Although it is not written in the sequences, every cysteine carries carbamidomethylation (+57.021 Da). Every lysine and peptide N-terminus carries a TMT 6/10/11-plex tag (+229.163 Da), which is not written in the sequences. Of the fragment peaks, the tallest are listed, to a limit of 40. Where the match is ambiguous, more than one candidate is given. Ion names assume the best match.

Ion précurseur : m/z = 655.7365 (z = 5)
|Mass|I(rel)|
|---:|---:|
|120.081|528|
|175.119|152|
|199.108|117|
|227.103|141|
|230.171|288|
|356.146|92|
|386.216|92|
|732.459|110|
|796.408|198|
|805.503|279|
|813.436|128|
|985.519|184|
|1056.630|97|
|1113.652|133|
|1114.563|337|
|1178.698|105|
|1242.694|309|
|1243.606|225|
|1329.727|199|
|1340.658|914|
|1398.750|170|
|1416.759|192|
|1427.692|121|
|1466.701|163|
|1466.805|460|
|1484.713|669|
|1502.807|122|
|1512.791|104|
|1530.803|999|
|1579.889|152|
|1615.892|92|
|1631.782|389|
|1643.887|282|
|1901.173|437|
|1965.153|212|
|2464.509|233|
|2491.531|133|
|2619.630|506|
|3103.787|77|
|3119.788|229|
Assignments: 175.119: y1 +R; 386.216: y3 +PN; 813.436: y7; 985.519: y9 +AT; 1114.563: y10 +E; 1243.606: y11 +E; 1340.658: y12 +P; 1427.692: y13 +S; 1484.713: y14 +G; 1631.782: y15 +F; 805.503: b3 +AM[+15.9949]K; 1056.630: b6 +PPG; 1113.652: b7 +G; 1242.694: b8 +E; 1329.727: b9 +S; 1416.759: b10 +S; 1530.803: b11 +N; 1643.887: b12 +L; 796.408: y7-NH3; 1466.701: y14-H2O; 1178.698: b8-CH4SO; 1398.750: b10-H2O; 1466.805: b11-CH4SO; 1512.791: b11-H2O; 1579.889: b12-CH4SO; 1502.807: a11; 1615.892: a12; 199.108: int. TP; 227.103: int. PE; 356.146: int. PEE; 120.081: immonium F; 230.171: tag ion
Call: AM[+15.9949]KPPGGESSNLFGSPEEATPSSRPNR
Assignment confidence: very high
Mods: oxidation on M2
Elemental formula: C133[13C]8H226N38[15N]2O47S
Share of listed intensity explained: 81%
Organism: Homo sapiens

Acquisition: The sample was sourced from Homo sapiens. Protein cleavage by trypsin. Recorded on Q Exactive HF-X. Where isotope peaks gave a fragment's charge, it was converted to its singly charged m/z.